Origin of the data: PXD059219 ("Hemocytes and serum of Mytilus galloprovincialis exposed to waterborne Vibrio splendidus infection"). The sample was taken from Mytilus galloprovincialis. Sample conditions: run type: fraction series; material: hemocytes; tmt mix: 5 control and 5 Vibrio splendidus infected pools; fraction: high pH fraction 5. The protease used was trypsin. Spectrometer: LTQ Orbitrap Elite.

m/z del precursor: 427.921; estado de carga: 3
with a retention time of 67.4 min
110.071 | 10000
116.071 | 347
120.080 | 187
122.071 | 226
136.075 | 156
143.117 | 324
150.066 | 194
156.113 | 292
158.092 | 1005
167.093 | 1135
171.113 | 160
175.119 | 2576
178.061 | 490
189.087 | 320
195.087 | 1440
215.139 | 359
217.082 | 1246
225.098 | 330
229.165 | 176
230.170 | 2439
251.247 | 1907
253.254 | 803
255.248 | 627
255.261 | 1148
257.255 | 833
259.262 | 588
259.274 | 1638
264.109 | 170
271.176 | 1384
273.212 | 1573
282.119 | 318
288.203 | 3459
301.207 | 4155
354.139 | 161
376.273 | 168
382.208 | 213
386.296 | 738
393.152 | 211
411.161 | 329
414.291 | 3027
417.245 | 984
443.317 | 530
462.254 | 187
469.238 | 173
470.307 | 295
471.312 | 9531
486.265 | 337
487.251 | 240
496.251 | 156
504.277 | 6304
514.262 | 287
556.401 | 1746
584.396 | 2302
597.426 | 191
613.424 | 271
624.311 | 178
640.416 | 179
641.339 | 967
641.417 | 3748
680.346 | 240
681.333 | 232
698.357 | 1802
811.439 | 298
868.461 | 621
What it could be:
  (tmt)-ALGLGHSEIR	99%
PTMs: a TMT 6/10/11-plex tag on the N-terminus | Share of listed intensity explained: 85% | Taxon: Mytilus galloprovincialis | Measured neutral mass: 1280.741 Da
Peak identities:
110.071 | 10000 (imm H)
116.071 | 347 (none)
120.080 | 187 (none)
122.071 | 226 (none)
136.075 | 156 (none)
143.117 | 324 (int(LG-28))
150.066 | 194 (none)
156.113 | 292 (none)
158.092 | 1005 (y1-17)
167.093 | 1135 (int(GH-28))
171.113 | 160 (int(LG))
175.119 | 2576 (y1)
178.061 | 490 (none)
189.087 | 320 (int(SE-28))
195.087 | 1440 (int(GH))
215.139 | 359 (none)
217.082 | 1246 (int(SE))
225.098 | 330 (int(HS))
229.165 | 176 (none)
230.170 | 2439 (whole tag)
251.247 | 1907 (none)
253.254 | 803 (none)
255.248 | 627 (none)
255.261 | 1148 (none)
257.255 | 833 (none)
259.262 | 588 (none)
259.274 | 1638 (none)
264.109 | 170 (int(GHS-18))
271.176 | 1384 (y2-17)
273.212 | 1573 (a1)
282.119 | 318 (int(GHS))
288.203 | 3459 (y2)
301.207 | 4155 (b1)
354.139 | 161 (int(HSE))
376.273 | 168 (none)
382.208 | 213 (none)
386.296 | 738 (a2)
393.152 | 211 (none)
411.161 | 329 (int(GHSE))
414.291 | 3027 (b2)
417.245 | 984 (y3)
443.317 | 530 (a3)
462.254 | 187 (none)
469.238 | 173 (none)
470.307 | 295 (none)
471.312 | 9531 (b3)
486.265 | 337 (y4-18)
487.251 | 240 (y4-17)
496.251 | 156 (none)
504.277 | 6304 (y4)
514.262 | 287 (none)
556.401 | 1746 (a4)
584.396 | 2302 (b4)
597.426 | 191 (none)
613.424 | 271 (a5)
624.311 | 178 (y5-17)
640.416 | 179 (none)
641.339 | 967 (y5)
641.417 | 3748 (b5)
680.346 | 240 (y6-18)
681.333 | 232 (y6-17)
698.357 | 1802 (y6)
811.439 | 298 (y7)
868.461 | 621 (y8)